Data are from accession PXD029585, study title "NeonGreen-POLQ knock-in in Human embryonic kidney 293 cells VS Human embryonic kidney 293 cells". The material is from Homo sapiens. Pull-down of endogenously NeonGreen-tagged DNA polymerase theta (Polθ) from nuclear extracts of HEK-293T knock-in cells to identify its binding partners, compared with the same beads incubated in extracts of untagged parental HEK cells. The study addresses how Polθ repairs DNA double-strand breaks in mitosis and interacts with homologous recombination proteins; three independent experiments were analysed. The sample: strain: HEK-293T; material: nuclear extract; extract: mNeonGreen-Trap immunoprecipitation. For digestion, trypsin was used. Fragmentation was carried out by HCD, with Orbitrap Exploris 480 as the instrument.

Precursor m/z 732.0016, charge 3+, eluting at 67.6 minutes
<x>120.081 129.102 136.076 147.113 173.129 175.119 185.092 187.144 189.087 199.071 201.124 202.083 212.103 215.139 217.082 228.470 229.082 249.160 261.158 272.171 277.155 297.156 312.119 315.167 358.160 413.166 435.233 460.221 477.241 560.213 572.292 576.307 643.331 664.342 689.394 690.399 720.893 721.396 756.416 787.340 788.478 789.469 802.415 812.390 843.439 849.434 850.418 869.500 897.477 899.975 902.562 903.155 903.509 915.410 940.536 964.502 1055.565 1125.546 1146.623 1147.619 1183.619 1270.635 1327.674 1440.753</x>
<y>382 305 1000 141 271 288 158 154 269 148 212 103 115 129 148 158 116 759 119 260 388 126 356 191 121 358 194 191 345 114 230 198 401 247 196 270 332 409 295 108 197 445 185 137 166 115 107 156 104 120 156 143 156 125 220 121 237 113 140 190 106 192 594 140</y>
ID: (ac)-ADTTPNGPQGAGAVQFM(ox)MTNK
Reliability: low, 50%
Lower-ranked matches: (ac)-ADTTPNGPQGAGAVQFMM(ox)TNK [low, 40%]
Source protein: Transmembrane protein 33 (TMEM33, P57088)
Location: 2-22
Taxon: Homo sapiens
Neutral mass: 2192.983 Da
Peak labels (best match): 147.113 y1; 261.158 y2; 787.340 y6; 915.410 y7; 229.082 b2; 129.102 y1-H2O; 312.119 b3-H2O; 413.166 b4-H2O; 120.081 immonium F
Likely interfering peptide: IYNSIYIGSQDALIAHYPR, 3+, precursor 732.05. Ions: 175.119 y1; 272.171 y2; 277.155 b2; 435.233 y3; 572.292 y4; 643.331 y5; 756.416 y6; 869.500 y7; 940.536 y8; 1055.565 y9; 1183.619 y10; 1327.674 y12; 1440.753 y13